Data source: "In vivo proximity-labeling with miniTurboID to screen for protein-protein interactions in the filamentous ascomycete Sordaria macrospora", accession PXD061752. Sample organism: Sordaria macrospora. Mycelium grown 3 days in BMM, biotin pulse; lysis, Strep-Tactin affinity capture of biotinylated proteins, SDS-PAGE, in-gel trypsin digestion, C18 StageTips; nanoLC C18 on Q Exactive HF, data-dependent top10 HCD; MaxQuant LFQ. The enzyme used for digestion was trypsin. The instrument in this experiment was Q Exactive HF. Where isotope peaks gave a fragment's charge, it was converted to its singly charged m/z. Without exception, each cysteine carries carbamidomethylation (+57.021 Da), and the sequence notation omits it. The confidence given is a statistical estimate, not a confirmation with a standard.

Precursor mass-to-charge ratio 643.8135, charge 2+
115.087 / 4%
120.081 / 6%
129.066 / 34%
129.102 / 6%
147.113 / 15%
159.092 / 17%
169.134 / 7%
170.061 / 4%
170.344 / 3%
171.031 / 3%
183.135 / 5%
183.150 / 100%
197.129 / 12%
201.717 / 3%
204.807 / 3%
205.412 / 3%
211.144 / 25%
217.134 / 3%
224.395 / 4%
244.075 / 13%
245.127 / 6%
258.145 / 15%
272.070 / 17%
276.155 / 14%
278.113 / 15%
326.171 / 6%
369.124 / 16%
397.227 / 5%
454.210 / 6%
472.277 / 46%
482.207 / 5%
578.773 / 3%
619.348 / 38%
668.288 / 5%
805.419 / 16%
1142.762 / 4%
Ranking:
  [Gln->pyro-Glu]-QCPLWFPVEK (0.99)
Formula: C62H87N13O15S | Monoisotopic mass: 1285.6165 Da | Error: -3.2 ppm | Matched intensity: 82% | Backbone bonds with an ion: 7 of 9 | Species: Sordaria macrospora | Precursor neutral mass: 1285.612 Da
Peak assignments: {"183.150": "internal PL-CO", "472.277": "y4+", "619.348": "y5+", "211.144": "internal PL", "159.092": "imm. W", "272.070": "b2+", "369.124": "b3+", "805.419": "y6+", "258.145": "y2-H2O+", "147.113": "y1+", "276.155": "y2+", "244.075": "a2+", "197.129": "internal PV", "169.134": "internal PV-CO", "120.081": "imm. F", "129.102": "y1-H2O+", "326.171": "internal PVE", "454.210": "a4+", "245.127": "internal FP", "668.288": "b5+", "482.207": "b4+", "397.227": "internal PLW", "217.134": "internal FP-CO"}